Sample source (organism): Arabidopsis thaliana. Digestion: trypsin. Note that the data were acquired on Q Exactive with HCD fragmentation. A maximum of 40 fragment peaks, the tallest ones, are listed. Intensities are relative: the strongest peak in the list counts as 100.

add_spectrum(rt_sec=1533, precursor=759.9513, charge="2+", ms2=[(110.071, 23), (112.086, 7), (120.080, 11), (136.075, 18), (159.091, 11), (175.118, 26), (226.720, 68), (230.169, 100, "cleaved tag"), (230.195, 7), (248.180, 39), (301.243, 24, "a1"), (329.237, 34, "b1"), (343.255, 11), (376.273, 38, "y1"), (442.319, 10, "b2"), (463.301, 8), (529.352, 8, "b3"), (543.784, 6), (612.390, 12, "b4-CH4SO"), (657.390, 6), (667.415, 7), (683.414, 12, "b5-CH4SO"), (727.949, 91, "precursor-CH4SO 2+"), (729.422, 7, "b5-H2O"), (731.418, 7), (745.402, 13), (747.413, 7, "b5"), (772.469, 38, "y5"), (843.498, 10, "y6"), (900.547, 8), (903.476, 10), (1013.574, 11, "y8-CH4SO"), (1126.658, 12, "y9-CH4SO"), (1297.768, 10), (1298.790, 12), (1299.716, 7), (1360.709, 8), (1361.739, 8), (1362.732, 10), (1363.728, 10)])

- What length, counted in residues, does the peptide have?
  Residues: 10.

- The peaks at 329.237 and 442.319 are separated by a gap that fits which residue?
  The gap is 113.082, which matches leucine or isoleucine (L/I), residue mass 113.084.

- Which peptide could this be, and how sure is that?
  (+229.16)-VLSM(+15.99)APGLEK(+229.16)
Posterior probability: 99%
Also possible: none close

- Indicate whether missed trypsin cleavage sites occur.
  No, none.

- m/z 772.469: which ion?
  The ion y5 gives the peak at m/z 772.469; it corresponds to the last 5 residues (PGLEK), charge 1+.

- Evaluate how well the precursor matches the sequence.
  Calculated m/z 759.9519 implies an error of -0.8 ppm.

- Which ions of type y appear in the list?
  y1, y5 and y6.